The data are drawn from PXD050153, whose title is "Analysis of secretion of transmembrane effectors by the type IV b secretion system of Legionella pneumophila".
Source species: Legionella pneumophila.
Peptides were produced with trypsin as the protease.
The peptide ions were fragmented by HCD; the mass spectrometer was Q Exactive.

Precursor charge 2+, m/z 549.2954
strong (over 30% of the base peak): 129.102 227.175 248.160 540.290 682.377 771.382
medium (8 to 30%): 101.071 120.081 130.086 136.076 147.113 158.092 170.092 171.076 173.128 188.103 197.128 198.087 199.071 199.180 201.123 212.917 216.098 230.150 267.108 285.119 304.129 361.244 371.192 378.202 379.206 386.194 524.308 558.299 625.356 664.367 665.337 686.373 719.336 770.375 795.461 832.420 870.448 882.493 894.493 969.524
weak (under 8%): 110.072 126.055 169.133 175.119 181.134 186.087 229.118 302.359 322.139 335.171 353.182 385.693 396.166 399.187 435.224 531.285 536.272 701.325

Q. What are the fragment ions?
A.
101.07,a1
129.10,y1-H2O
130.09,y1-NH3
136.08,Imm-Y
147.11,y1
173.13,int SL-CO
188.10,a2
198.09,b2-H2O
199.07,b2-NH3
201.12,int SL
216.10,b2
230.15,y2-H2O
248.16,y2
285.12,b3-H2O
304.13,int GTY-H2O
322.14,int GTY
361.24,y3
378.20,int TYI
399.19,b4-NH3
435.22,int LGTY
524.31,y4
540.29,precursor-H2O++
625.36,y5
664.37,y6-H2O
682.38,y6
719.34,b7-H2O
795.46,y7
832.42,b8-H2O
882.49,y8
969.52,y9

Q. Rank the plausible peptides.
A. QSSLGTYITK
Certainty: confident, 99%
Competing matches: none

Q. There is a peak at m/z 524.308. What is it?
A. That's y4 at m/z 524.308, in other words the last 4 residues (YITK), charge 1+.

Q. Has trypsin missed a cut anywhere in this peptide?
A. Zero missed sites.